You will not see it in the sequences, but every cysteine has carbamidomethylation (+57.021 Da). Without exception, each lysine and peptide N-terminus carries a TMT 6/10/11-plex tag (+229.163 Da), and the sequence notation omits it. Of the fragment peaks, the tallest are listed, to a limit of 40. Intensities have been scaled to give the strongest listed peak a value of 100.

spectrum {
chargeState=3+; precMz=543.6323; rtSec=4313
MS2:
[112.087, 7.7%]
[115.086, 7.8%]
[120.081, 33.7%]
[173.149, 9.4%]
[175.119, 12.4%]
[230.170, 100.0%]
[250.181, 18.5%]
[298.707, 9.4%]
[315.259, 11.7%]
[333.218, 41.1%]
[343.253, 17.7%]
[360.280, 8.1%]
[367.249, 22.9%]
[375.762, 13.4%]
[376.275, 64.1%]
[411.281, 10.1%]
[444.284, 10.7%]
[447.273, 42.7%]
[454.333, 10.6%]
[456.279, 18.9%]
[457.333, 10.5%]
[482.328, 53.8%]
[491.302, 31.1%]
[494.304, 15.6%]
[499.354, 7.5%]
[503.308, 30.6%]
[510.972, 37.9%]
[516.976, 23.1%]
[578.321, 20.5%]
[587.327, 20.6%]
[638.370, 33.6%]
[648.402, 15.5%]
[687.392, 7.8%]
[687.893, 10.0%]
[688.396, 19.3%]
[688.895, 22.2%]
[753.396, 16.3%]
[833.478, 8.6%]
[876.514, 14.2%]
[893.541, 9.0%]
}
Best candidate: LRPS[Phospho]LDFDK, high
Calculated mass: 1627.8741 Da
Precursor mass error: +0.6 ppm
Bond coverage: 7 of 8
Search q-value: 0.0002
Taxon: Homo sapiens
Measured neutral mass: 1627.875 Da
Order not fixed by the main ion series: S4-L5
Fragment ions: 230.170 = tag ion, 376.275 = y1, 482.328 = b2-17, 447.273 = b6-98^2, 333.218 = b4-98^2, 510.972 = p-98^3, 120.081 = F immonium, 638.370 = y3, 491.302 = y2, 578.321 = b8-98^2, 250.181 = b2^2, 343.253 = b1, 753.396 = y4, 315.259 = a1, 298.707 = b3^2, 893.541 = b6-98, 112.087 = R-17 immonium, 499.354 = b2

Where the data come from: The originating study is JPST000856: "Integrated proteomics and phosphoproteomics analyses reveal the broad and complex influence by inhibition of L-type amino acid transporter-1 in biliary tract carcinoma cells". The origin of the sample is Homo sapiens. The proteins underwent trypsin digestion. Run on Q Exactive.